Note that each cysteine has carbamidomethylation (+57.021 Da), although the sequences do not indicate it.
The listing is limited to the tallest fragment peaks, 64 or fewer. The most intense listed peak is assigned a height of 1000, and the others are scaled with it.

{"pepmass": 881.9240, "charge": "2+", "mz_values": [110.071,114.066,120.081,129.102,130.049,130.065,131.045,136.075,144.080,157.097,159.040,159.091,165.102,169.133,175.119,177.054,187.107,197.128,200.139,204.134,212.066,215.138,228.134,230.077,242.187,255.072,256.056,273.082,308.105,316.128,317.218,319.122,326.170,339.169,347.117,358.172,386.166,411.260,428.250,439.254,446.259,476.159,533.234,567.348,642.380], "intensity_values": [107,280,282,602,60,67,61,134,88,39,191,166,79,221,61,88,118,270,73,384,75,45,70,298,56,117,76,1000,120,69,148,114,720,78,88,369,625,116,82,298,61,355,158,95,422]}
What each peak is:
y2 204.134
y3 317.218
y4 446.259
y6 642.380
b1 159.040
b2 273.082
b3 386.166
b4 533.234
y2-17 187.107
y4-18 428.250
b2-18 255.072
b2-17 256.056
a1 131.045
a3 358.172
int(PV-28) 169.133
int(PV) 197.128
int(NL-28) 200.139
int(NL) 228.134
int(IK) 242.187
int(FC) 308.105
int(WE) 316.128
int(CW-28) 319.122
int(PVE) 326.170
int(CW) 347.117
int(EIPV) 439.254
int(CWE) 476.159
int(PVEIK) 567.348
immonium F 120.081
immonium W 159.091
Assignment: (carb)-DNLFCWEIPVEIKG - very likely, 90%
Modified residues: carbamylation on the N-terminus | Chemical formula: C80H119N19O24S | Theoretical neutral mass: 1761.8396 Da | Explained intensity: 75% | Bond coverage: 8 of 13 | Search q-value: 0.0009 | Protein match: NPC intracellular cholesterol transporter 2 (Npc2, F7FJQ3) | Precursor neutral mass: 1761.833 Da | Stretches of unproven order: C5-I8, P9-V10, K13-G14

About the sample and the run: The sample was obtained from Rattus norvegicus. Experimental condition: method: nanoLC-MS/MS, data-dependent acquisition, label-free. Peptides were generated by digestion with trypsin.